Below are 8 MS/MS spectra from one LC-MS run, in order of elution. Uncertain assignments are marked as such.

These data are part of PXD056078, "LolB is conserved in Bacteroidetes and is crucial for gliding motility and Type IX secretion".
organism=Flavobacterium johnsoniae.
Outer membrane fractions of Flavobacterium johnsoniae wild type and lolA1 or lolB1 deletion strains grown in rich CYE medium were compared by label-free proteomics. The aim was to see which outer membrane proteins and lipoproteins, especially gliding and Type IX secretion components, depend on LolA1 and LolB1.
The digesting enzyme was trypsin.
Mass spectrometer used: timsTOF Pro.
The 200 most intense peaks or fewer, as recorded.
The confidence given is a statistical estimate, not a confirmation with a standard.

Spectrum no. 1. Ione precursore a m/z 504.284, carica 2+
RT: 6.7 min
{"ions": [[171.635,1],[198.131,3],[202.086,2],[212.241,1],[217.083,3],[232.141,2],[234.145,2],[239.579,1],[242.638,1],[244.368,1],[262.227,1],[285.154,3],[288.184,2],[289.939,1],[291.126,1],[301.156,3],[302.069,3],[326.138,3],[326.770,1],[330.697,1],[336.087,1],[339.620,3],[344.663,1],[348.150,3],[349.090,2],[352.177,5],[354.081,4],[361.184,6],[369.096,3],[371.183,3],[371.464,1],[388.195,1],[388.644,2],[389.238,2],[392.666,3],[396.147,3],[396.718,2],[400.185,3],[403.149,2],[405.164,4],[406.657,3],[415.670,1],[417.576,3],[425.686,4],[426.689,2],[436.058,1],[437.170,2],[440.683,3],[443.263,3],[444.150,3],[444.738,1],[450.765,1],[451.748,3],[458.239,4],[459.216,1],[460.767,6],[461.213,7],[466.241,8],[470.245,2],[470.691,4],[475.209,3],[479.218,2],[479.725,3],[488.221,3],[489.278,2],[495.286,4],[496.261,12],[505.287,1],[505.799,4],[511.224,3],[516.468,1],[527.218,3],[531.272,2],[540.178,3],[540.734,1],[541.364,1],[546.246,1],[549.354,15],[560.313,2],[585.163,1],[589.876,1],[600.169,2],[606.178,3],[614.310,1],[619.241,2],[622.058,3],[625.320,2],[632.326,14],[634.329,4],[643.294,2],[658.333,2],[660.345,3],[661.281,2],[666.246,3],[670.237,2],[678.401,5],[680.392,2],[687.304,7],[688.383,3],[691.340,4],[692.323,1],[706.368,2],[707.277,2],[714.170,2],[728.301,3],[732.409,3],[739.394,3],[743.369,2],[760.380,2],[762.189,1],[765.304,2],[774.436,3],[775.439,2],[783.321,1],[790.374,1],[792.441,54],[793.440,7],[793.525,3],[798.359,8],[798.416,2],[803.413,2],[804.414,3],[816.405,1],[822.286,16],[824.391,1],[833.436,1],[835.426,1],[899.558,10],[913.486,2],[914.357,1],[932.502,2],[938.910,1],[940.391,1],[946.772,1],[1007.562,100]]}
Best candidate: SKNEVFKR [0.35]; else something unlisted [0.65]
Precursor neutral mass: 1006.553 Da
Marked peaks: 1007.562 = p; 792.441 = y6; 549.354 = y4; 793.440 = y6 M+1; 460.767 = y7^2; 678.401 = y5; 495.286 = p-H2O^2; 774.436 = y6-H2O; 775.439 = y6-H2O M+1; 396.718 = y6^2; 459.216 = b4; 330.697 = y5-H2O^2; 344.663 = b6-NH3^2; 833.436 = b7

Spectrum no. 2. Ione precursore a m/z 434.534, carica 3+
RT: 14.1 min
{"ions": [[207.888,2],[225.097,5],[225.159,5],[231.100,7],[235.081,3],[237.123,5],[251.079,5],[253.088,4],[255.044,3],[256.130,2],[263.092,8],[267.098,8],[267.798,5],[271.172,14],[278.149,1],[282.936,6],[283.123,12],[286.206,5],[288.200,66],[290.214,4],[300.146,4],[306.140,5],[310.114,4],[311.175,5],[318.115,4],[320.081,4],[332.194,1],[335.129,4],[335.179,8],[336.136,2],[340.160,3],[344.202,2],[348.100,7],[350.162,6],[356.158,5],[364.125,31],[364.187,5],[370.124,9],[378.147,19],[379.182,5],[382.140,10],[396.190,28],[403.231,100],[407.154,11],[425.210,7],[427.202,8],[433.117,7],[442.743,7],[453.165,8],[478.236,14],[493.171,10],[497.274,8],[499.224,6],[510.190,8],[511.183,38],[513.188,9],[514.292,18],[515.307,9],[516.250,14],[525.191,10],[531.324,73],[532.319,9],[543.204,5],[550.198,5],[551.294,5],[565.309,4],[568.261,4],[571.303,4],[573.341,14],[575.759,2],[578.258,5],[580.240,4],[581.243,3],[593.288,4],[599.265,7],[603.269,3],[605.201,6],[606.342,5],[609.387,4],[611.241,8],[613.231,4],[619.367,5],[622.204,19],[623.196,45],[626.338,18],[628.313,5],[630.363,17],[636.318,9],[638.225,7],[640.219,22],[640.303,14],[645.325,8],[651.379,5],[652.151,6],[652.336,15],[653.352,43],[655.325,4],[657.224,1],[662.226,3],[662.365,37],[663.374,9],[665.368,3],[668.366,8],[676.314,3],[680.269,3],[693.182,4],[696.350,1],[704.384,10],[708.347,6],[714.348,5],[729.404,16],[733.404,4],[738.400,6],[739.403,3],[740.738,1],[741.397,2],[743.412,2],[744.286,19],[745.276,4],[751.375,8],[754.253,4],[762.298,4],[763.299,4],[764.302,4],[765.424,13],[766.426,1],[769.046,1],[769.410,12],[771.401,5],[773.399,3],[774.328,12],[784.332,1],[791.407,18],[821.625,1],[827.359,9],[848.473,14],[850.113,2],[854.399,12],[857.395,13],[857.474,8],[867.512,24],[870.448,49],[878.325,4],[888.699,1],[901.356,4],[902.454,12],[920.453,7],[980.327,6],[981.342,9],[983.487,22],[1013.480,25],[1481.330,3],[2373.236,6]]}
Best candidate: no reliable match
Precursor neutral mass: 1300.580 Da

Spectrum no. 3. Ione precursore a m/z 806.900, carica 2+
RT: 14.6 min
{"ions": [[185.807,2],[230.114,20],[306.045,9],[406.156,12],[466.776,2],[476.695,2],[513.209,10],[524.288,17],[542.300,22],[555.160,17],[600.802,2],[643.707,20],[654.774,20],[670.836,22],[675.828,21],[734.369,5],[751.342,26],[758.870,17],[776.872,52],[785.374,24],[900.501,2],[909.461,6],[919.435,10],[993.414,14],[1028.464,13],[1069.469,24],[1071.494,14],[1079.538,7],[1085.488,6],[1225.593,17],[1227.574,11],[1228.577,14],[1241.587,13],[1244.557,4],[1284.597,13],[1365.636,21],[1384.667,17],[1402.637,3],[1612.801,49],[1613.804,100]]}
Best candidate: unassigned
Precursor neutral mass: 1611.785 Da

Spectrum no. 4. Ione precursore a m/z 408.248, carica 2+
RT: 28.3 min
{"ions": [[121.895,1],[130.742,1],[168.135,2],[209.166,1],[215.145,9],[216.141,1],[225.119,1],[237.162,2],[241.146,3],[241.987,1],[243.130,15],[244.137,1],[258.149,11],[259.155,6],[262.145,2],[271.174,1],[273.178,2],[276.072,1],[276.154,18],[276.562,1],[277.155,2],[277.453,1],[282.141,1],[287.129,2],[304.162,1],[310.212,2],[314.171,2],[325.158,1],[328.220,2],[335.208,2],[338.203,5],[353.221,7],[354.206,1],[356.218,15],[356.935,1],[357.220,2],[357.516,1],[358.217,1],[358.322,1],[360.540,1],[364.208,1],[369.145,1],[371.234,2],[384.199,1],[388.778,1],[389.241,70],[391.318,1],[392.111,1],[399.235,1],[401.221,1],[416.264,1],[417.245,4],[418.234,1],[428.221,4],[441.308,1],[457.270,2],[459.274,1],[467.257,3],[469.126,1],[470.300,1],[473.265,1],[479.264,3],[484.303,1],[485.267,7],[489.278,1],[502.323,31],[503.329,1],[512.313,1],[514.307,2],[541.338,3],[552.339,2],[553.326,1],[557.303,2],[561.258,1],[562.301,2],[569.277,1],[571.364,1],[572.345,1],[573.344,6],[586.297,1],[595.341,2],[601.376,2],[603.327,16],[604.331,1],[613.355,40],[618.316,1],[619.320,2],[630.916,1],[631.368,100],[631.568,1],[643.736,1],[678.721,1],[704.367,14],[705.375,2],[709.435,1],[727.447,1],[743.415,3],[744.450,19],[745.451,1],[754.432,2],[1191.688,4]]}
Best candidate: AIEILEK [0.45]; else ALEIIEK [0.45]; else something unlisted [0.10]
Precursor neutral mass: 814.481 Da
Marked peaks, taking the likeliest candidate: 631.368 = y5; 389.241 = y3; 613.355 = y5-H2O; 502.323 = y4; 744.450 = y6; 276.154 = y2; 356.218 = IEI internal; 258.149 = y2-H2O; 314.171 = b3; 371.234 = y3-H2O; 277.155 = y2 M+1; 357.220 = IEI internal M+1; 745.451 = y6 M+1; 503.329 = y4 M+1

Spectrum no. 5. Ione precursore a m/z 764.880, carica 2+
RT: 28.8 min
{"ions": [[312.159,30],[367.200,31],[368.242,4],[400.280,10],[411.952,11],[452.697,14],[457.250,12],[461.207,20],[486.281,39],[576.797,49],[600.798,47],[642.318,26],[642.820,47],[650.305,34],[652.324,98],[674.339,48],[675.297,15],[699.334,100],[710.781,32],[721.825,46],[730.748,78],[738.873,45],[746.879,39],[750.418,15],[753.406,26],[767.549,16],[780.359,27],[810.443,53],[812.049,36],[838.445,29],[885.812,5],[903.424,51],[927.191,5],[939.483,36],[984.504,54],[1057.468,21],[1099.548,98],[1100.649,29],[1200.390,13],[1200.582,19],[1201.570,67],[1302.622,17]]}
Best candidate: INTTDFSGFEAAKK [0.60]; else something unlisted [0.40]
Precursor neutral mass: 1527.745 Da
Marked peaks: 699.334 = y13-H2O^2; 1099.548 = y10; 984.504 = y9; 642.820 = y12-NH3^2; 600.798 = y11^2; 367.200 = y7-NH3^2; 312.159 = b3-NH3; 642.318 = y12-H2O^2; 1200.582 = y11; 750.418 = y7; 675.297 = b6-NH3

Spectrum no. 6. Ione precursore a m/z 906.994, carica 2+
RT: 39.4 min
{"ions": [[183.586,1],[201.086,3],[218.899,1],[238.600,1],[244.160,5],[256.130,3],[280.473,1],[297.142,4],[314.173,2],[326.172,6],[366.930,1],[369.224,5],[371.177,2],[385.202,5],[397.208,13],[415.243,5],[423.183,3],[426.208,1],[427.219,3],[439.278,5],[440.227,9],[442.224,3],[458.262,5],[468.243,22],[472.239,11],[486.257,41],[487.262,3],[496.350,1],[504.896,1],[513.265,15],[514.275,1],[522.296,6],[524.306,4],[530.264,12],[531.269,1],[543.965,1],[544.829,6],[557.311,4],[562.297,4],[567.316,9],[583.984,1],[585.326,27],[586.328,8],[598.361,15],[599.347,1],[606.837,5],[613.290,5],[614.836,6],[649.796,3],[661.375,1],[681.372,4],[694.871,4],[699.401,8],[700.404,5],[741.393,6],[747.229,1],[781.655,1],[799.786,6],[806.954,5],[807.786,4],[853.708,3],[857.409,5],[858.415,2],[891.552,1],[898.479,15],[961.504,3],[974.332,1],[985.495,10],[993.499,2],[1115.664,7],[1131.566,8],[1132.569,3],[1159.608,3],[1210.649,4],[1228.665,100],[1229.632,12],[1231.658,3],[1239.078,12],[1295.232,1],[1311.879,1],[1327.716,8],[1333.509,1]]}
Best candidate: none found
Precursor neutral mass: 1811.973 Da

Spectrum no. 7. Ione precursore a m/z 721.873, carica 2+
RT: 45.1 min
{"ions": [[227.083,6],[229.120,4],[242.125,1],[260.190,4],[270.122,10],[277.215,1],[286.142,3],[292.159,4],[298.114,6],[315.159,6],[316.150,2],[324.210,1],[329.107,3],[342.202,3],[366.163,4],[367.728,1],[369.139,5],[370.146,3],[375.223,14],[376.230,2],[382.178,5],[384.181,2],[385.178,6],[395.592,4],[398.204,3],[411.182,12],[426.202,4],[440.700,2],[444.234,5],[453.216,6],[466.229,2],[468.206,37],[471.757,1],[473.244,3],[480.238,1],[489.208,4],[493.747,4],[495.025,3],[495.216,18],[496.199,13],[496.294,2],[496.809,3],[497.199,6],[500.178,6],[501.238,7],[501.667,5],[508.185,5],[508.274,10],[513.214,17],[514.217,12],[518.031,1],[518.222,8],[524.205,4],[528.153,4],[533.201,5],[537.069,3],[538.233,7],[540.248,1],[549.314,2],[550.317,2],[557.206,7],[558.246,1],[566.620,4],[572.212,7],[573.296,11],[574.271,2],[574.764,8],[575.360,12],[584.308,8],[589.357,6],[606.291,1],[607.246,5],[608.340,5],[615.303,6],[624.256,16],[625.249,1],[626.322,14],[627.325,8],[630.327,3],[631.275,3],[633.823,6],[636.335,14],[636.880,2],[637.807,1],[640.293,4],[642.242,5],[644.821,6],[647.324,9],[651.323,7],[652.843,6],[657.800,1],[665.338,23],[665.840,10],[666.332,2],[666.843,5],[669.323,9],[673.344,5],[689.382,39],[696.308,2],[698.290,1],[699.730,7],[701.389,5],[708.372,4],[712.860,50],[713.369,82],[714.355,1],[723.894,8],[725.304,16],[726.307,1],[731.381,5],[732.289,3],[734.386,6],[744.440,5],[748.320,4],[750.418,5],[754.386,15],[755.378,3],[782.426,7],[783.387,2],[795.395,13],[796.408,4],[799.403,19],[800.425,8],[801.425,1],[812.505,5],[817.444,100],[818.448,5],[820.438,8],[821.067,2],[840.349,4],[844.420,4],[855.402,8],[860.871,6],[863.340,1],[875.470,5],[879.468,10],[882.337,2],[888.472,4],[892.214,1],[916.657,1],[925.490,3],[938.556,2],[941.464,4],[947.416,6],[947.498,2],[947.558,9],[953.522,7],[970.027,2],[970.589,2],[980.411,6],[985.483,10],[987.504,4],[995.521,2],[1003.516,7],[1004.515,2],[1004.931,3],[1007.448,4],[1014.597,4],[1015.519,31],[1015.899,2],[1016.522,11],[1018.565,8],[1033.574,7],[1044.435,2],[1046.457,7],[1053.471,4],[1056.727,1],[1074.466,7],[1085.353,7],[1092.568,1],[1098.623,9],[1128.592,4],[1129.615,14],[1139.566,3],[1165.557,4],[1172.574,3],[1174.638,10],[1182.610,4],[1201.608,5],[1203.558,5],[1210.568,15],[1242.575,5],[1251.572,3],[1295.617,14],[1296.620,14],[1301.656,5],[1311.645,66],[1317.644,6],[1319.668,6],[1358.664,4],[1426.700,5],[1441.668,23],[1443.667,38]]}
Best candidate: none found
Precursor neutral mass: 1441.731 Da

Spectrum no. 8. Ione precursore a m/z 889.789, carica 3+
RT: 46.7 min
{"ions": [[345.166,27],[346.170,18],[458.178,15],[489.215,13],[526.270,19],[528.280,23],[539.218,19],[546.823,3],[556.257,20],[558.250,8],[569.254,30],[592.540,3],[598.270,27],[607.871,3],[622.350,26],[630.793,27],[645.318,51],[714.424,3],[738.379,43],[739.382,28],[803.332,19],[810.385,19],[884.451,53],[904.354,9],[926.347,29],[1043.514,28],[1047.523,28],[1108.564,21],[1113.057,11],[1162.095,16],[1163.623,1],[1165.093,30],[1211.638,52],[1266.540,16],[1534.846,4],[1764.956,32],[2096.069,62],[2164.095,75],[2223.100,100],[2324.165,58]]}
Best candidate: no confident match
Precursor neutral mass: 2666.345 Da